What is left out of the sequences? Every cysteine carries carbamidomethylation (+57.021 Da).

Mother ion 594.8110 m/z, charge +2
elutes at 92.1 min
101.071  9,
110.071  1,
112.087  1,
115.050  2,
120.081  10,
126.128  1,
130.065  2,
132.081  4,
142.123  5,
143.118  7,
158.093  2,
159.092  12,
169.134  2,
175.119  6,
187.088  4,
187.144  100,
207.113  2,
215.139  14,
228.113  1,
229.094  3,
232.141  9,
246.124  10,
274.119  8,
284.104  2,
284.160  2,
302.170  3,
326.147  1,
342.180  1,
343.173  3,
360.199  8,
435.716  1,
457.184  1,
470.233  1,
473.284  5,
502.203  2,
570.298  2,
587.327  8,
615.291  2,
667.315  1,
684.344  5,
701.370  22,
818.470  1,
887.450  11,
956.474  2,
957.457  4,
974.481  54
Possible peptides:
- TISWNNLQGR (prob. 99%)
Error: +2.3 ppm | Matched intensity: 86% | Bonds covered: 8 of 9 | Residues the ladder does not order: T1-I2
Peak labels:
101.071	imm. Q
112.087	imm. R-NH3
158.093	y1-NH3
159.092	imm. W
175.119	y1
187.144	a2
215.139	b2
229.094	internal NN
232.141	y2
246.124	internal SW-CO
274.119	internal SW
284.160	b3-H2O
302.170	b3
342.180	internal NNL
343.173	y3-NH3
360.199	y3
435.716	y7-NH3²⁺
470.233	internal NNLQ
473.284	y4
502.203	internal SWNN
570.298	y5-NH3
587.327	y5
684.344	y6-NH3
701.370	y6
887.450	y7
956.474	y8-H2O
957.457	y8-NH3
974.481	y8

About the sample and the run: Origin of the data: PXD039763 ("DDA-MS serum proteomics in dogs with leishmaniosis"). The sample was prepared from Canis lupus familiaris. Recorded for this sample: material: serum; extract: SCX elution 100 mM NH4HCO3. The peptides result from digestion with trypsin. Instrument | Q Exactive.